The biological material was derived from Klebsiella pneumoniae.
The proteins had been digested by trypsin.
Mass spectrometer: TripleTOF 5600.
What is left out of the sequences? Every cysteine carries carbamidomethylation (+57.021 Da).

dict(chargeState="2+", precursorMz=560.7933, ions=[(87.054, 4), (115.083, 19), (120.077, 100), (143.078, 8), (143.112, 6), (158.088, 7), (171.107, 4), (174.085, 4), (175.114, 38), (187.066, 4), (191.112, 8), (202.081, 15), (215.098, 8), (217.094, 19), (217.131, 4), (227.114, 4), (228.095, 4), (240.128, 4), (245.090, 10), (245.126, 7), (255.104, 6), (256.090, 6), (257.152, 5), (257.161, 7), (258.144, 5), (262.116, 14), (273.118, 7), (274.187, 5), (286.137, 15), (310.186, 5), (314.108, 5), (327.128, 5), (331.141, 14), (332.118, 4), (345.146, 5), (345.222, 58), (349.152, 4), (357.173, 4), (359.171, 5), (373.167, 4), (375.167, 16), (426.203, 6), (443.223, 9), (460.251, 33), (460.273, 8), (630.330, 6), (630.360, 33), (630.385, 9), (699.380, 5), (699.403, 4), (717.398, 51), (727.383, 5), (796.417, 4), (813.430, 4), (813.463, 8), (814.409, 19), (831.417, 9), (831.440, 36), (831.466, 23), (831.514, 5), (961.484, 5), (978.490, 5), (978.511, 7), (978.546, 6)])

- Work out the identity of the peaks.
  345.222 y(3), 717.398 y(7), 831.440 y(8), 460.251 y(4), 630.360 y(6), 814.409 y(8)-NH3, 331.141 internal FNS-H2O, 443.223 y(4)-NH3, 273.118 internal NSA, 257.161 y(2)-NH3, 961.484 y(9)-NH3, 699.380 y(7)-H2O, 258.144 internal SAV, 978.490 y(9), 274.187 y(2), 813.430 y(8)-H2O, 349.152 internal FNS

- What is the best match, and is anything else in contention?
  AAFNSAVDAVR
Confidence in the match: confident, 99%